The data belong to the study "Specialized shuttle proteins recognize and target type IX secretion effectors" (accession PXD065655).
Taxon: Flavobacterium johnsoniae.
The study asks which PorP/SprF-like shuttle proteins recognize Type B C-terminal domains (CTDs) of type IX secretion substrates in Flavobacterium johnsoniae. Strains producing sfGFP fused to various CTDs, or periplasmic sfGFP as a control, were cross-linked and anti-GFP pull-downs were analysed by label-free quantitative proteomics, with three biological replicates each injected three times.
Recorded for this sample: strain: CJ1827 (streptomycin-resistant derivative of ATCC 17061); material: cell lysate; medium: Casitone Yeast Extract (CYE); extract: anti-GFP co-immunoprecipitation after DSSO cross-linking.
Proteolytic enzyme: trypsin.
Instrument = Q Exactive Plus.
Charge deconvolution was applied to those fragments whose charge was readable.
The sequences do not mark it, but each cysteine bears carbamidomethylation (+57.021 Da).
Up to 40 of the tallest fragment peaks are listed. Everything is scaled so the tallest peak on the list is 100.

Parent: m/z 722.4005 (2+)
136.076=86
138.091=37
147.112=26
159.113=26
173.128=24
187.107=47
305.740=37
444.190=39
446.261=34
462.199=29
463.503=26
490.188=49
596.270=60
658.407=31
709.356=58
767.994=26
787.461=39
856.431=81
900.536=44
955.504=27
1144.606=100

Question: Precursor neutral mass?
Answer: 1442.786 Da. Working: subtract the proton mass 1.00728 from the m/z, then multiply by 2.

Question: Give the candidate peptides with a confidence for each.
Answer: VSLDELELVEAVK
Chance of being right: 99%

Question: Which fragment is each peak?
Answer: 147.112 [y1]; 446.261 [y4]; 658.407 [y6]; 787.461 [y7]; 900.536 [y8]; 1144.606 [y10]; 187.107 [b2]; 159.113 [a2]

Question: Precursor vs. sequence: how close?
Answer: Calculated m/z: 722.4007; error: -0.3 ppm.

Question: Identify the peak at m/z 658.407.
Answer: mz=658.407; ion=y6; description=the last 6 residues (LVEAVK), charge 1+

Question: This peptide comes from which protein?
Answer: DNA mismatch repair protein MutS2 (SAMN05444388_11072, A0A1M5SPA9), residues 708 to 720.

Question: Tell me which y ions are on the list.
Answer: y1, y4, y6, y7, y8 and y10.